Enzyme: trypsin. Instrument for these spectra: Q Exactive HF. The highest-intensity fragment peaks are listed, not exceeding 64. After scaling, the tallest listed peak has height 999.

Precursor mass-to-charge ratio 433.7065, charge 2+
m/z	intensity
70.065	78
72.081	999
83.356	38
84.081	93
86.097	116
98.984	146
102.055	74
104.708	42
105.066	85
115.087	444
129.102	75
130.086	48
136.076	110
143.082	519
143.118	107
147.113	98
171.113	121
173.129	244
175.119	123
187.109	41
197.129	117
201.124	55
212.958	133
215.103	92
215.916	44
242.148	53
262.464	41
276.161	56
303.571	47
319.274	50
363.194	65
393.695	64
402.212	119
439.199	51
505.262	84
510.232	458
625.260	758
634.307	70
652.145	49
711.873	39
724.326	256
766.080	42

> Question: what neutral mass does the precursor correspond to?
Taking the proton mass 1.00728 off the m/z and then multiplying by 2 gives 865.398 Da.

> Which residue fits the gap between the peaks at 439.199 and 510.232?
Observed 71.033, residue mass 71.037, matched to alanine (A).

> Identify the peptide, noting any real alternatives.
AAVDAM[Dioxidation]TR
Est. probability: 90%

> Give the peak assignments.
72.08: V immonium
115.09: a2
143.08: b2
143.12: internal AV-CO
171.11: internal AV
175.12: y1
187.11: internal VD-CO
215.10: internal VD
242.15: b3
276.16: y2
439.20: y3
510.23: y4
625.26: y5
724.33: y6

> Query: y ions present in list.
y1, y2, y3, y4, y5 and y6.

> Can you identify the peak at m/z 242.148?
At m/z 242.148 the ion is b3, which denotes the first 3 residues (AAV), charge 1+.